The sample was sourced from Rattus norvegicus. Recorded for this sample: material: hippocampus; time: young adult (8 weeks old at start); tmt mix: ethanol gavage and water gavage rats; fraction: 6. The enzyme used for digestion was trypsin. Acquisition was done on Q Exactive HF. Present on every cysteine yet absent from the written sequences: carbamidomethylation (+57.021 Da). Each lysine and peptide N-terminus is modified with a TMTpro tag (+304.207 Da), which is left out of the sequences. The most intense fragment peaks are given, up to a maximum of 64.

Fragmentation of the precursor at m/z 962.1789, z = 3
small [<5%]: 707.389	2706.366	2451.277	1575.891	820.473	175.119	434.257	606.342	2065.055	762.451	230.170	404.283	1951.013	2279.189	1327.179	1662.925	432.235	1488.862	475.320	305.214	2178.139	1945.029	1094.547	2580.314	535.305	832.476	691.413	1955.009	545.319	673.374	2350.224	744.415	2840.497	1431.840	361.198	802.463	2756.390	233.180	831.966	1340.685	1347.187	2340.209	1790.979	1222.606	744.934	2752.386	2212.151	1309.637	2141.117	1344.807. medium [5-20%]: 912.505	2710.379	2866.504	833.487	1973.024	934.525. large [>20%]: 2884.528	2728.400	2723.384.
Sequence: ETATLNCQSSGSKPAAQLAWR - 99%
Mods: only the fixed ones; Elemental formula: C111[13C]14H204N32[15N]4O39S; Theoretical neutral mass: 2883.5158 Da; Precursor error: -0.3 ppm; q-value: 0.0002; Protein's organism: Rattus norvegicus; Observed mass: 2883.515 Da
Peak annotations:
175.119  y1
305.214  intact tag
361.198  y2
432.235  y3
434.257  b1
535.305  b2
545.319  y4
606.342  b3
673.374  y5
707.389  b4
744.415  y6
744.934  y11++
802.463  b5-H2O
820.473  b5
831.966  y13++
912.505  y8
934.525  b6
1094.547  b7
1222.606  b8
1309.637  b9
1344.807  y9
1347.187  b20-NH3++
1431.840  y10
1488.862  y11
1575.891  y12
1662.925  y13
1790.979  y14
1945.029  a13
1951.013  y15
1955.009  b13-H2O
1973.024  b13
2065.055  y16
2141.117  b15
2178.139  y17
2212.151  b16
2279.189  y18
2340.209  b17
2350.224  y19
2451.277  y20
2884.528  precursor